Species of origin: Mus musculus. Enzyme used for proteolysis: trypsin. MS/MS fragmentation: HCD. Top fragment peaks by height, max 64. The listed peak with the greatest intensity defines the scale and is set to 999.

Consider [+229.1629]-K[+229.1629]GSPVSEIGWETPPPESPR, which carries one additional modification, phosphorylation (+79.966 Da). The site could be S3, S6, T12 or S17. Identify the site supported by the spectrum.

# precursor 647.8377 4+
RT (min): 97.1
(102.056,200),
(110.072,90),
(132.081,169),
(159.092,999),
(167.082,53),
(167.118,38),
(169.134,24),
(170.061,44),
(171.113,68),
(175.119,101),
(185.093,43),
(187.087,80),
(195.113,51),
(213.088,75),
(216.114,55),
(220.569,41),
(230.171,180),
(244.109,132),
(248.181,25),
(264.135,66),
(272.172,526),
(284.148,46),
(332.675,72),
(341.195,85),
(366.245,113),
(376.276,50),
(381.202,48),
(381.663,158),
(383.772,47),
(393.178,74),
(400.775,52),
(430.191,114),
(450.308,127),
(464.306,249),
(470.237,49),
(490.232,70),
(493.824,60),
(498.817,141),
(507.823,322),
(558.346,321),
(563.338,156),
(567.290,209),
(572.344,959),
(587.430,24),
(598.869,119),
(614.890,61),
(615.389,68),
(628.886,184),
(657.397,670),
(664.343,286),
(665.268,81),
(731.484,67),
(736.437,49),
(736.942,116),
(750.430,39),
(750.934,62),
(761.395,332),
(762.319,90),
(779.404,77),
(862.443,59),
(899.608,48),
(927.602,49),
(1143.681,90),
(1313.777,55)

Position of the modification: S17. Written out: [+229.1629]-K[+229.1629]GSPVSEIGWETPPPES[+79.9663]PR. S17, not T12, is consistent with y6²⁺ at 381.663, y7²⁺ at 430.191 and y6 at 762.319. The signal assigned to b6²⁺ at 507.823, b7²⁺ at 572.344 and b9²⁺ at 657.397 is compatible with S17 and not with S6. Placement on S17 fits b6²⁺ at 507.823, b7²⁺ at 572.344 and b9²⁺ at 657.397; placement on S3 does not.

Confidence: 99%
Fragment ions:
- 102.056: imm(E)
- 159.092: imm(W)
- 167.082: int. SP-H2O
- 167.118: int. PP-CO
- 171.113: int. IG
- 175.119: y1
- 185.093: int. SP
- 195.113: int. PP
- 216.114: int. GW-CO
- 230.171: intact tag
- 244.109: int. GW
- 272.172: y2
- 284.148: y5-H3PO4²⁺
- 332.675: y6-H3PO4²⁺
- 341.195: y3-H3PO4
- 366.245: b3²⁺
- 381.202: y7-H3PO4²⁺
- 381.663: y6²⁺
- 430.191: y7²⁺
- 464.306: b5²⁺
- 470.237: y4-H3PO4
- 498.817: b6-H2O²⁺
- 507.823: b6²⁺
- 563.338: b7-H2O²⁺
- 567.290: y5-H3PO4
- 572.344: b7²⁺
- 587.430: b1
- 628.886: b8²⁺
- 657.397: b9²⁺
- 664.343: y6-H3PO4
- 665.268: y5
- 731.484: b3
- 750.430: b10²⁺
- 750.934: b10²⁺ isotope
- 761.395: y7-H3PO4
- 762.319: y6
- 862.443: y8-H3PO4
- 899.608: a5
- 927.602: b5
- 1143.681: b7
- 1313.777: b9